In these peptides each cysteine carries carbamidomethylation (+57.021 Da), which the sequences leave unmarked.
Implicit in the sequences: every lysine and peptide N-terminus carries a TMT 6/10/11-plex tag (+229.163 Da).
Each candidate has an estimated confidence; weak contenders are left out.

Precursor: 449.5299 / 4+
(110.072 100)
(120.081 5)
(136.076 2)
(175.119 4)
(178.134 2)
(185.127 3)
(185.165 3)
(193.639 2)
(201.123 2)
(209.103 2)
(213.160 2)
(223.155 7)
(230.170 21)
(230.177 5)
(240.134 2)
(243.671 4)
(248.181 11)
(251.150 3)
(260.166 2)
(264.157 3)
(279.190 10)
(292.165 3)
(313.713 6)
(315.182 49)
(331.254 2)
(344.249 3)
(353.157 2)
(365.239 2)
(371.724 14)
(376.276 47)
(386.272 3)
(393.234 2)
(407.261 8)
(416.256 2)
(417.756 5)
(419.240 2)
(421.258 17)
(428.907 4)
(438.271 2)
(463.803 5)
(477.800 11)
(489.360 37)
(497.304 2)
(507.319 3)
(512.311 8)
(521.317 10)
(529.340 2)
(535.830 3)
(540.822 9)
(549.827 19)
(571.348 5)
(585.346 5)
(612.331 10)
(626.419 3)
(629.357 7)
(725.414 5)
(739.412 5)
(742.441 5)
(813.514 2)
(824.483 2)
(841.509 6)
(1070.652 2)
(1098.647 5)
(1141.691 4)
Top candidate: RQDIVLSGAHIK, almost certain
PTMs: only the fixed ones
Formula: C74[13C]8H141N21[15N]2O21
Calculated monoisotopic mass: 1794.0881 Da
Share of listed intensity explained: 79%
Species: Homo sapiens
Labelled peaks: immonium H at 110.072; int IV-CO at 185.165; b1++ at 193.639; int LS at 201.123; int AH at 209.103; int IV at 213.160; int HI-CO at 223.155; tag ion at 230.170; int HI at 251.150; y3++ at 313.713; b3++ at 315.182; int SGAH at 353.157; b4++ at 371.724; y1 at 376.276; b1 at 386.272; b5++ at 421.258; b6++ at 477.800; y2 at 489.360; b2-NH3 at 497.304; b7-H2O++ at 512.311; b7++ at 521.317; b8-H2O++ at 540.822; b8++ at 549.827; b9++ at 585.346; b3-NH3 at 612.331; y3 at 626.419; b3 at 629.357; b4-NH3 at 725.414; b4 at 742.441; a5 at 813.514; b5-NH3 at 824.483; b5 at 841.509; a8 at 1070.652; b8 at 1098.647

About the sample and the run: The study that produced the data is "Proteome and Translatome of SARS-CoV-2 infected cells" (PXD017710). The sample was obtained from Homo sapiens. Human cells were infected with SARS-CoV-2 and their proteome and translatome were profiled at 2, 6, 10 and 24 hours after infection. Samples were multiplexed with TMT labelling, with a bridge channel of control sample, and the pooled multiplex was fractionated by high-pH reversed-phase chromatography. The digestion used trypsin. For these measurements the instrument was Q Exactive HF and fragmentation was done by HCD.